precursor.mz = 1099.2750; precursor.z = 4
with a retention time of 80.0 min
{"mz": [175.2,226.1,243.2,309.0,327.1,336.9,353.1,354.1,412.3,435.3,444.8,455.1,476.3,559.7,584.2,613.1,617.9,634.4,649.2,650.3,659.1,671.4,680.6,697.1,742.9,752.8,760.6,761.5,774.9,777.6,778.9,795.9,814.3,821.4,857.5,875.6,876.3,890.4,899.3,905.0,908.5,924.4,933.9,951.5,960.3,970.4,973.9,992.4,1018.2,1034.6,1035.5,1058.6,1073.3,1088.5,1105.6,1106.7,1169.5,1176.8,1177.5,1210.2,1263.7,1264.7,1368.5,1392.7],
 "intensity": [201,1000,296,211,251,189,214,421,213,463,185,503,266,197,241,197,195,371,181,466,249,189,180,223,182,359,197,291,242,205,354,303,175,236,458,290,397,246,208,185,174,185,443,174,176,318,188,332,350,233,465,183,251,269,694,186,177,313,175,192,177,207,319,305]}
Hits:
* M(+15.99)NIHHSSQYNSADQPQQPQPQTQQNVQSAAQQQQSFLR, 90%
Modified residues: oxidation on M1; Bond coverage: 10 of 37; Protein's organism: Saccharomyces cerevisiae; Neutral mass: 4393.071 Da; Residues the ladder does not order: M1-S7, Y9-Q17, P18-Q27, Q34-S35, F36-L37
Annotation:
175.2	y1
435.3	y3
650.3	y5
1034.6	y8
1105.6	y9
1176.8	y10
1263.7	y11
412.3	b7^2
951.5	b8
476.3	b8^2
992.4	b17^2
761.5	y6-17
1106.7	y9 isotope

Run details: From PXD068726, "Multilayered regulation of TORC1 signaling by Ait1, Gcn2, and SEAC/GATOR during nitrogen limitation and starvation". In terms of species, the sample is from Saccharomyces cerevisiae. Peptides were generated by digestion with trypsin. The experiment used Orbitrap Fusion Lumos as its mass spectrometer. The fragment scans are low resolution (about ±0.5 m/z).